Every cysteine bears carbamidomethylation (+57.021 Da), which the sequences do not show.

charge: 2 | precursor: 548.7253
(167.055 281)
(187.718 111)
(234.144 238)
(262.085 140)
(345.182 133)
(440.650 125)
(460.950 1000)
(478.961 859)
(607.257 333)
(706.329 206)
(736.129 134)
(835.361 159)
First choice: M(+15.99)NEVDEESK
Confidence: almost certain, 99%
Calculated monoisotopic mass: 1095.4390 Da | Mass error: -2.7 ppm | Explained intensity: 29% | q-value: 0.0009 | Neutral mass: 1095.436 Da
Assigned peaks:
* 234.144 = y2
* 262.085 = b2
* 607.257 = y5
* 706.329 = y6
* 835.361 = y7

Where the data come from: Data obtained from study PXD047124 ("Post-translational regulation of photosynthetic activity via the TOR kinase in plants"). Source species: Nicotiana benthamiana. The protein sample was treated with trypsin for digestion. These are HCD spectra acquired on Q Exactive.